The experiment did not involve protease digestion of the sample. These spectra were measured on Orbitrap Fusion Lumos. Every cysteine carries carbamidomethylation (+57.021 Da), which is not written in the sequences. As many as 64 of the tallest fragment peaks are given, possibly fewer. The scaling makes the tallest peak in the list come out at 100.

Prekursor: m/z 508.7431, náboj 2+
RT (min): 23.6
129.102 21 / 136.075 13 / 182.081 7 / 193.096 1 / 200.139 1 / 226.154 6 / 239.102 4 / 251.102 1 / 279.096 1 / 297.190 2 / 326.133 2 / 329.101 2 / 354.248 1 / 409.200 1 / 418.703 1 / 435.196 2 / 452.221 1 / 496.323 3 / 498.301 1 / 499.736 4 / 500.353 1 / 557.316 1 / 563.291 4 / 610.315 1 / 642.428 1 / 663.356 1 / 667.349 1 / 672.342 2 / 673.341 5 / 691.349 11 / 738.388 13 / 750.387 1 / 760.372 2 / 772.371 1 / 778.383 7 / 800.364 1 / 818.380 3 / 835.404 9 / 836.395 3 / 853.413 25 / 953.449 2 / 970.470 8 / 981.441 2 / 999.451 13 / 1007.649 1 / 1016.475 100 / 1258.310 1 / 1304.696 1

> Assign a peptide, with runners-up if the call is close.
YDRKQSGY (prob. 0.99)

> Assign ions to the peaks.
182.081: y1, 239.102: y2, 326.133: y3, 738.388: y6, 853.413: y7, 279.096: b2, 435.196: b3, 563.291: b4, 691.349: b5, 778.383: b6, 835.404: b7, 673.341: b5-H2O, 760.372: b6-H2O, 818.380: b7-NH3, 409.200: b7-H2O^2, 251.102: a2, 663.356: a5, 750.387: a6, 499.736: parent-H2O^2, 1016.475: parent, 136.075: imm(Y)

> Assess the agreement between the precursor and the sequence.
m/z (calc) = 508.7434; error = -0.7 ppm.